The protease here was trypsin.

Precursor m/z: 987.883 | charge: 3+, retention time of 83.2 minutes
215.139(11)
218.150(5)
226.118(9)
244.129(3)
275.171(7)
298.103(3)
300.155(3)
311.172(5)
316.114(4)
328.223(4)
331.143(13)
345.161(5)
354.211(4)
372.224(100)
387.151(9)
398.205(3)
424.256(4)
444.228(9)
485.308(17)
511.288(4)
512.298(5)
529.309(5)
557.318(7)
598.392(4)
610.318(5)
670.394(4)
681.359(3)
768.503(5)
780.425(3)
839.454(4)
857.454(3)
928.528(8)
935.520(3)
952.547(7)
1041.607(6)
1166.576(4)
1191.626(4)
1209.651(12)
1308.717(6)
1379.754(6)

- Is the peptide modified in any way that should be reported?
  Yes, the peptide has carbamidomethylation on C21.

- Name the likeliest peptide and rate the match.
  TLISNPVNIADAVAEADLLIC[Carbamidomethyl]AVLIPGAK [0.99]

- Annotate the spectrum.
  218.150 is y2 +AK; 275.171 is y3 +G; 372.224 is y4 +P; 485.308 is y5 +I; 598.392 is y6 +L; 768.503 is y8 +AV; 928.528 is y9 +C[Carbamidomethyl]; 1041.607 is y10 +I; 215.139 is b2 +TL; 328.223 is b3 +I; 839.454 is b8; 952.547 is b9 +I; 1209.651 is b12 +ADA; 1308.717 is b13 +V; 1379.754 is b14 +A; 354.211 is y4-H2O; 511.288 is b5-H2O; 935.520 is b9-NH3; 226.118 is int(PGA); 298.103 is int(EAD-H2O); 300.155 is int(IAD); 311.172 is int(NPV); 316.114 is int(EAD); 331.143 is int(C[Carbamidomethyl]AV); 345.161 is int(IC[Carbamidomethyl]A); 387.151 is int(AEAD); 398.205 is int(SNPV); 424.256 is int(PVNI); 444.228 is int(IC[Carbamidomethyl]AV); 610.318 is int(PVNIAD)